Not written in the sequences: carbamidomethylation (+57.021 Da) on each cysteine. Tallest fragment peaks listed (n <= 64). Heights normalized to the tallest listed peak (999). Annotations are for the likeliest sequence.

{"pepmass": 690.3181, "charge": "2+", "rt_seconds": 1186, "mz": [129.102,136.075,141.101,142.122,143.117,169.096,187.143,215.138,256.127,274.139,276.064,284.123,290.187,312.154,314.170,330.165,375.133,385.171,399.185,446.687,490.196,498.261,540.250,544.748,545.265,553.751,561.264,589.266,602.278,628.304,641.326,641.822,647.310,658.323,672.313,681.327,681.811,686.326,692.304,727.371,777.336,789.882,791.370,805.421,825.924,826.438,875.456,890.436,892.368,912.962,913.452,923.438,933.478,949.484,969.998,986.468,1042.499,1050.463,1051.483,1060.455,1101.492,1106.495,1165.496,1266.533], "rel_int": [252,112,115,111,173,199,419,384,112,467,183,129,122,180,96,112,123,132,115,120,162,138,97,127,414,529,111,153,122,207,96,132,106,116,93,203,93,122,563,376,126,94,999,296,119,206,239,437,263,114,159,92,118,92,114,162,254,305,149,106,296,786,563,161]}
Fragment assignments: 141.101 = int. PA-CO; 169.096 = int. PA; 187.143 = a2; 215.138 = b2; 256.127 = y3-H2O; 274.139 = y3; 276.064 = int. DC; 284.123 = int. DPA; 312.154 = b3-H2O; 330.165 = b3; 375.133 = int. DCV; 490.196 = b4; 544.748 = b9-H2O^2; 545.265 = y5; 553.751 = b9^2; 589.266 = b5; 602.278 = b10^2; 628.304 = y6-CH4SO; 681.811 = parent-NH3^2; 692.304 = y6; 727.371 = y7-CH4SO; 791.370 = y7; 826.438 = y8-CH4SO; 890.436 = y8; 986.468 = y9-CH4SO; 1042.499 = b9-CH4SO; 1050.463 = y9; 1101.492 = y10-CH4SO; 1106.495 = b9; 1165.496 = y10; 1266.533 = y11
Peptide candidates:
  LTDCVVM[Oxidation]RDPAS (confident, 99%)
Modified residues: oxidation on M7 | Molecular formula: C55H94N16O21S2 | Share of listed intensity explained: 67% | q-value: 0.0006 | Protein's organism: Homo sapiens | Neutral mass: 1378.622 Da | Cleavage: one end was not made by the enzyme | Order not fixed by the main ion series: R8-D9, A11-S12

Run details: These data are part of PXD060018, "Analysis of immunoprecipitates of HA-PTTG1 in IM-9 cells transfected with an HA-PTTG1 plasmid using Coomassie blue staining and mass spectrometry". organism=Homo sapiens. Conditions of this sample: strain: IM-9; material: cells; genotype: overexpression of HA-PTTG1; treatment: anti-HA immunoprecipitation (bait HA-PTTG1); extract: anti-HA agarose immunoprecipitate, SDS-PAGE gel bands. The sample was digested using trypsin. Acquired on LTQ Orbitrap with HCD.